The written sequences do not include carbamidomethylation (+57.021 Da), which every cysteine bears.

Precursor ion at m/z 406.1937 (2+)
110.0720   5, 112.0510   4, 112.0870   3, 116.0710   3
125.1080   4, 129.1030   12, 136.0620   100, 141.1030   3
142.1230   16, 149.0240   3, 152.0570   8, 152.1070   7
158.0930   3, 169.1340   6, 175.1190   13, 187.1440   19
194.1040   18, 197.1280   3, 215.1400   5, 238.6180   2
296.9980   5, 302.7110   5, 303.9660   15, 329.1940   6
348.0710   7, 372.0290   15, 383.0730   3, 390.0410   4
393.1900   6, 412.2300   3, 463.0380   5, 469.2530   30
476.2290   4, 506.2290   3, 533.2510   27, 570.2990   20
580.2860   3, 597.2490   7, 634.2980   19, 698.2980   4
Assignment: LTGM[Oxidation]AM[Oxidation]R (prob. 90%)
Mods: oxidation on M4 and oxidation on M6; Elemental formula: C31H58N10O11S2; Precursor error: +0.1 ppm; Backbone bonds with an ion: 4 of 6; Organism: Neurospora crassa; Observed mass: 810.373 Da; Residues whose order the peaks leave open: G3-M4, A5-M6
Ion assignments: 175.1190: y1, 393.1900: y3, 597.2490: y5, 698.2980: y6, 215.1400: b2, 158.0930: y1-NH3, 329.1940: y3-CH4SO, 476.2290: y4-CH4SO, 533.2510: y5-CH4SO, 634.2980: y6-CH4SO, 197.1280: b2-H2O, 187.1440: a2, 112.0870: Imm-R-NH3

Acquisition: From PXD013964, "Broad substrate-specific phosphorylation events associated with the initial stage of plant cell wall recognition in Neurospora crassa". The specimen is from Neurospora crassa. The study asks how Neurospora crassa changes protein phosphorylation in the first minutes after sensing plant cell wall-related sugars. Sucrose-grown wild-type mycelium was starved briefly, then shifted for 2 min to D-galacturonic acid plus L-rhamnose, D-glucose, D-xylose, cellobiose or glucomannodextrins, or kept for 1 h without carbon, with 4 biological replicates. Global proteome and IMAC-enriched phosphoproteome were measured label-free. The protease here was trypsin. Recorded on Q Exactive.